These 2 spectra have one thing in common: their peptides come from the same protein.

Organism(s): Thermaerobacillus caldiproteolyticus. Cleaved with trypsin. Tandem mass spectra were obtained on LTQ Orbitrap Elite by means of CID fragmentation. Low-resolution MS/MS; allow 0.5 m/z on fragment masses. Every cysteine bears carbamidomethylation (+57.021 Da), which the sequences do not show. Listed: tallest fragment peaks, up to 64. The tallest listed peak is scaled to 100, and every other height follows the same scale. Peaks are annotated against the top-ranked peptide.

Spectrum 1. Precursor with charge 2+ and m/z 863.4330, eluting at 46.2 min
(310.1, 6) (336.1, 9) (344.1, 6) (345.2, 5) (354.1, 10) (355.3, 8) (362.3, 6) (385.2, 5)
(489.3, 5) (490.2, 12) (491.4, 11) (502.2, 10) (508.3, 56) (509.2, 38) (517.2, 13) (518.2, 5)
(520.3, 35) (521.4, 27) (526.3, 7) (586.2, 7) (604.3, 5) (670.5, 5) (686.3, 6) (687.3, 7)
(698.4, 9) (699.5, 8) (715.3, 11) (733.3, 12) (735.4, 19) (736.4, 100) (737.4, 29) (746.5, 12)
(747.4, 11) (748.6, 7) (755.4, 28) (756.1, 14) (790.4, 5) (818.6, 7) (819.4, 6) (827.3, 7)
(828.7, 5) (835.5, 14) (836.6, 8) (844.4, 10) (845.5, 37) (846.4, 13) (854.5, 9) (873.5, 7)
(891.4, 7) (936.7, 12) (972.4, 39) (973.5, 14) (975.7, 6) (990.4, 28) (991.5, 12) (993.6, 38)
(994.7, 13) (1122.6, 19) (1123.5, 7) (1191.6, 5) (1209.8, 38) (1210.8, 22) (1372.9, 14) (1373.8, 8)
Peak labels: {"b3-H2O": 336.1, "b3": 354.1, "a4": 489.3, "y4-H2O": 508.3, "b4": 517.2, "b4 13C": 518.2, "y4": 526.3, "b5-H2O": 586.2, "b5": 604.3, "b6-H2O": 715.3, "b6": 733.3, "y6": 736.4, "y6 13C": 737.4, "y13-H2O++": 746.5, "y13++": 755.4, "b7": 790.4, "y7-NH3": 818.6, "y7": 835.5, "y7 13C": 836.6, "precursor-H2O++": 854.5, "b8": 891.4, "y8": 936.7, "b9-H2O": 972.4, "b9-H2O 13C": 973.5, "y9-H2O": 975.7, "b9": 990.4, "b9 13C": 991.5, "y9": 993.6, "y9 13C": 994.7, "y10": 1122.6, "y10 13C": 1123.5, "y11-H2O": 1191.6, "y11": 1209.8, "y11 13C": 1210.8, "y12": 1372.9, "y12 13C": 1373.8}
Proposed peptide: SEHYSEGTVPLHTLR 0.99

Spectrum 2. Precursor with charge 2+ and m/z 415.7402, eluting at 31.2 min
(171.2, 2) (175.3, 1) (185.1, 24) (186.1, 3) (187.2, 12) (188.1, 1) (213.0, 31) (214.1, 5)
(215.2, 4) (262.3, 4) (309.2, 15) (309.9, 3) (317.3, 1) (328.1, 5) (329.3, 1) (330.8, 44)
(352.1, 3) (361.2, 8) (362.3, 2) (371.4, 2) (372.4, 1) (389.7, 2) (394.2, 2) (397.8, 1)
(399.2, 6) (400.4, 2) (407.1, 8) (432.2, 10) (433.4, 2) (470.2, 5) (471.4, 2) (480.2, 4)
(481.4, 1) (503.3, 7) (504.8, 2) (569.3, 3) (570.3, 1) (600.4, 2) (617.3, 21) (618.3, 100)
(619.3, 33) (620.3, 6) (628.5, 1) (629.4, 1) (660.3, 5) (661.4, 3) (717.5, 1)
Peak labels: {"a2": 185.1, "b2": 213.0, "b3": 328.1, "y3": 361.2, "y3 13C": 362.3, "b4": 399.2, "b4 13C": 400.4, "y4": 432.2, "y4 13C": 433.4, "b5": 470.2, "y5": 503.3, "b6": 569.3, "b6 13C": 570.3, "y6": 618.3, "y6 13C": 619.3}
Proposed peptide: LVDAAVSR 0.99

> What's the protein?
Small ribosomal subunit protein uS3 (rpsC, A0A7V9Z9Y4).

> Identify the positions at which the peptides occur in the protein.
LVDAAVSR (46-53), SEHYSEGTVPLHTLR (164-178).

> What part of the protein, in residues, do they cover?
Coverage = 23/218 residues = 11%.